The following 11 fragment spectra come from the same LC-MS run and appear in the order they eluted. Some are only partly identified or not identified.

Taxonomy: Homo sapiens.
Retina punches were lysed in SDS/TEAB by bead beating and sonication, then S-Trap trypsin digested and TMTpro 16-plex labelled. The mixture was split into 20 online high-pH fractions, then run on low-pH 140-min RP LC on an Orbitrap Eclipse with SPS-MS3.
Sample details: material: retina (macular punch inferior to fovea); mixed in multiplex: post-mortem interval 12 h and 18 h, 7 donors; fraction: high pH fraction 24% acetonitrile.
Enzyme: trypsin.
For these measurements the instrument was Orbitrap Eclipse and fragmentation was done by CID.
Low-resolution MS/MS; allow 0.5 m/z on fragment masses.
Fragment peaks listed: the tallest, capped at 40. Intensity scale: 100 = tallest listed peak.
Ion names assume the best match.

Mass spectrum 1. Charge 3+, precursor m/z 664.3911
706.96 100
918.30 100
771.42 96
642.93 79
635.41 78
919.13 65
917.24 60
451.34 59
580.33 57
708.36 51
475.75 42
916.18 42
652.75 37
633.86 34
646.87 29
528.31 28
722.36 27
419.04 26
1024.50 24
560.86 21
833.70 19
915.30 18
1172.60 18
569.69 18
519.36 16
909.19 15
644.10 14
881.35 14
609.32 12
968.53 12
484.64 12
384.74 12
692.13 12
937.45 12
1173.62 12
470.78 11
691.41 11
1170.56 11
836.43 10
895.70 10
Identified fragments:
- y1, 451.34
- y3, 609.32
- b8^2, 692.13
- b10^2, 771.42
- y6^2 or b7^2, 635.41
- b5 or y4, 722.36
Call: [TMTpro]-SGGTDK[TMTpro]DISAK[TMTpro]
Match probability: 35%

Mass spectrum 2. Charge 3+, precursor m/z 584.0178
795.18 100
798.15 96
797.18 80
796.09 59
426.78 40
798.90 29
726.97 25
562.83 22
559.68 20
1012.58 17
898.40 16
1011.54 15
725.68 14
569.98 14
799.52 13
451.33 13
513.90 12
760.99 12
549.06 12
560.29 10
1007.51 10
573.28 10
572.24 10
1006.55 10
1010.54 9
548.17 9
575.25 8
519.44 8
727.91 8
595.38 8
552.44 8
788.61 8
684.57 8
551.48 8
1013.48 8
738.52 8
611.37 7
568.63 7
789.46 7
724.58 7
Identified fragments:
- y1, 451.33
- y2, 611.37
- y3, 724.58
- y5, 898.40
- b2^2, 426.78
- b4^2, 513.90
Call: [TMTpro]-K[TMTpro]DSSLC[Carbamidomethyl]K[TMTpro]
Match probability: 90%

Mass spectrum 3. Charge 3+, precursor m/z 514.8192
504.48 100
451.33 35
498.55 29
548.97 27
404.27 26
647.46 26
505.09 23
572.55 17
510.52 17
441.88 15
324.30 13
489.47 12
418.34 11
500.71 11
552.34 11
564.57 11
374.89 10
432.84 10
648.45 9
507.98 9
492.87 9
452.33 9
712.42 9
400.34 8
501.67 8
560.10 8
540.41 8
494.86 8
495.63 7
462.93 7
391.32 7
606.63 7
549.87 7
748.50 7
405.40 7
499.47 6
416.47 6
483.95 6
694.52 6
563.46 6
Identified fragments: none
Call: no peptide assigned

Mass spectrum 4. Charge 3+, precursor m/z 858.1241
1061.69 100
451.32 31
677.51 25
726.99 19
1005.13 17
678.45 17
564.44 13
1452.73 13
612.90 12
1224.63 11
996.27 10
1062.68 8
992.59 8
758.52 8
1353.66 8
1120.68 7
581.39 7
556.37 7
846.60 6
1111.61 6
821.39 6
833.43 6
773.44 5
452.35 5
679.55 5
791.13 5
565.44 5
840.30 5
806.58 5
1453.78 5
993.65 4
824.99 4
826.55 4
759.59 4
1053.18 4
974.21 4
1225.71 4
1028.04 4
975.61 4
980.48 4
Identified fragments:
- y1, 451.32
- y2, 564.44
- y4, 806.58
- y6, 992.59
- y7, 1120.68
- b1, 452.35
- b2, 581.39
- b6, 980.48
- b7, 1111.61
- b8, 1224.63
- b8^2, 612.90
- b9, 1353.66
- b9^2, 677.51
- b10, 1452.73
- b10^2, 726.99
- b11^2, 791.13
- b15^2, 1005.13
- b16^2, 1061.69
- y6-NH3, 975.61
- y3 or b3, 678.45
- b15-H2O^2 or y15^2, 996.27
- y2 iso1, 565.44
- y6 iso1, 993.65
- b8 iso1, 1225.71
- b10 iso1, 1453.78
Call: [TMTpro]-FEPSSQMIEVQEGQNLK[TMTpro]
Match probability: 99%

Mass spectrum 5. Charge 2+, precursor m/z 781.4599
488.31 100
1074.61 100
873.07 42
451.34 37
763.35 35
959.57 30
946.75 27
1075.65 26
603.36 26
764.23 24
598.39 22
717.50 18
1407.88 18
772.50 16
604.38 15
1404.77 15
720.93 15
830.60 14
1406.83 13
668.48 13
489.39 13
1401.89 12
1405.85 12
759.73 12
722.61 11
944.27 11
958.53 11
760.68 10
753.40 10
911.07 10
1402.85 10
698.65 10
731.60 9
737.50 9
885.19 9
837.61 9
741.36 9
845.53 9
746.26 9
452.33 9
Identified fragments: none
Call: no confident match

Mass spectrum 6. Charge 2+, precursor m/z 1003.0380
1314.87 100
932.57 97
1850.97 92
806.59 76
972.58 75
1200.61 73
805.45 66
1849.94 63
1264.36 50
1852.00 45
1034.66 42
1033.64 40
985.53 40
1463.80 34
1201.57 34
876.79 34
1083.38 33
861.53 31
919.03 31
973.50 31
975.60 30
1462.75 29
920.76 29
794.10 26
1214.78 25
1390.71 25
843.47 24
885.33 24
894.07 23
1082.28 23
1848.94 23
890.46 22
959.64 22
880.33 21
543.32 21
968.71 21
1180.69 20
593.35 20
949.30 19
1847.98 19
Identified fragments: none
Call: no peptide assigned

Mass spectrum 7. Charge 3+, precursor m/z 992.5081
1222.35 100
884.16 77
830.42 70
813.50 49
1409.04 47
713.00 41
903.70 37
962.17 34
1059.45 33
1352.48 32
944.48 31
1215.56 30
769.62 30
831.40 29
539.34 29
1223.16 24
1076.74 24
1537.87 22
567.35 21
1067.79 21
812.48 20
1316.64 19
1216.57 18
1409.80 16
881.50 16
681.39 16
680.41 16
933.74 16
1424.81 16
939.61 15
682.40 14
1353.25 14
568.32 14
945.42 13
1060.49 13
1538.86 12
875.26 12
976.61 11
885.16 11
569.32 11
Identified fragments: none
Call: no confident match

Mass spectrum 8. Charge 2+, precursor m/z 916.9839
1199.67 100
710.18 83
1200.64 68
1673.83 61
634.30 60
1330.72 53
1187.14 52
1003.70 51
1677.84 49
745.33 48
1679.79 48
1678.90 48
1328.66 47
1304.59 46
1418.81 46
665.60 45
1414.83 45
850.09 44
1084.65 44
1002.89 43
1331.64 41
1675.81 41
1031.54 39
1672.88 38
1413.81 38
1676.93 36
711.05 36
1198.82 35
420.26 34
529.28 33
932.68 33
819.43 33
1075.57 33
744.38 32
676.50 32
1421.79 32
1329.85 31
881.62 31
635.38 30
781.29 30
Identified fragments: none
Call: no reliable match

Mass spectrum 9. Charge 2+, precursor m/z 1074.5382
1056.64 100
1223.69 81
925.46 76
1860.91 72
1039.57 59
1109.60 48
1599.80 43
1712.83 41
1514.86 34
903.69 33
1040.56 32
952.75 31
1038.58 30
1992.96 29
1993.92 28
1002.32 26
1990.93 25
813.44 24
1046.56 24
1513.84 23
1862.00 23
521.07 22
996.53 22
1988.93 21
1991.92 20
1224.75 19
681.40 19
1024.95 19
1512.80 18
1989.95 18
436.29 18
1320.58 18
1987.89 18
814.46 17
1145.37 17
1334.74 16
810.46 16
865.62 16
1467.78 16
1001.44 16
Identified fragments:
- y5, 681.40
- y8, 1039.57
- y10, 1223.69
- y13, 1512.80
- y14, 1599.80
- y15, 1712.83
- b1, 436.29
- b6, 925.46
- b7, 996.53
- b8, 1109.60
- b11, 1467.78
- b14, 1860.91
- y6 or b5, 810.46
- y11-H2O or b10-H2O, 1320.58
- y8 iso1, 1040.56
- y10 iso1, 1224.75
- b14 iso1, 1862.00
Call: [TMTpro]-MLSSSDAITQEFMDLR
Match probability: 99%

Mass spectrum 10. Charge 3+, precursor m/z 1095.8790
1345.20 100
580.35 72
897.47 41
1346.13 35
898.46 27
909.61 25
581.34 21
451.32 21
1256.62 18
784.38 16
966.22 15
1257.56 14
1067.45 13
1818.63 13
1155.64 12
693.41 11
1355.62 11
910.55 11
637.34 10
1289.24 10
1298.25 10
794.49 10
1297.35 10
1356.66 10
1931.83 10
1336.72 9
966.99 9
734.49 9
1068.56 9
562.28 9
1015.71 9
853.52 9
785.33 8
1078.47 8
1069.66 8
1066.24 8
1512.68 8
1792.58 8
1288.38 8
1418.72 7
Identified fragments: none
Call: no confident match

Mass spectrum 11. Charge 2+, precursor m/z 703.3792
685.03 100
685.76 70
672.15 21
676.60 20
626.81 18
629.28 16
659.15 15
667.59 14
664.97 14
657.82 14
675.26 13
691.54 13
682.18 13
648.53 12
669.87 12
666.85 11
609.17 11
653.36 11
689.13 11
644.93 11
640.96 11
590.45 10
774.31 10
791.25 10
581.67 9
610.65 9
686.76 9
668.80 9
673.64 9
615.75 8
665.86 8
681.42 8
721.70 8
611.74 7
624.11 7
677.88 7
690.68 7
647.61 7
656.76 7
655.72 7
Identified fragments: none
Call: none found